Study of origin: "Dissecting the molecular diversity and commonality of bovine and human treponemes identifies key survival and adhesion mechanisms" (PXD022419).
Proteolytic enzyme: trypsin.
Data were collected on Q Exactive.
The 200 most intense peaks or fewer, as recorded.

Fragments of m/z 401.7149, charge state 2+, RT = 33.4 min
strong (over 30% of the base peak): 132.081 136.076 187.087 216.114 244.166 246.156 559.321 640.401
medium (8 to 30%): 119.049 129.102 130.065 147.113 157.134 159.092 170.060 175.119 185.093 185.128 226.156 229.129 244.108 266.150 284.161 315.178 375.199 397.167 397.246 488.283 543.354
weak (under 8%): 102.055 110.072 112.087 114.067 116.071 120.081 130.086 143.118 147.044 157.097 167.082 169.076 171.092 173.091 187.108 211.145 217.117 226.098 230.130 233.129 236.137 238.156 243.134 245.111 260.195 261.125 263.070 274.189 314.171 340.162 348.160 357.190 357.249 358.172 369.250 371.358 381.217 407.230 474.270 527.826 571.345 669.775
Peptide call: GWAIEAR
Confidence: confident, 99%
Alternatives: n/a
Formula: C36H55N11O10 | Cleavages seen: 5 of 6 | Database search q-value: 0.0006 | Neutral mass: 801.415 Da | Stretches of unproven order: G1-W2
Fragment matches: 175.119 -> y1 | 246.156 -> y2 | 375.199 -> y3 | 488.283 -> y4 | 559.321 -> y5 | 244.108 -> b2 | 229.129 -> y2-NH3 | 357.190 -> y3-H2O | 358.172 -> y3-NH3 | 226.098 -> b2-H2O | 216.114 -> a2 | 314.171 -> int AIE | 102.055 -> immonium E | 112.087 -> immonium R-NH3 | 159.092 -> immonium W | 217.117 -> a2 iso1 | 230.130 -> y2-NH3 iso1 | 245.111 -> b2 iso1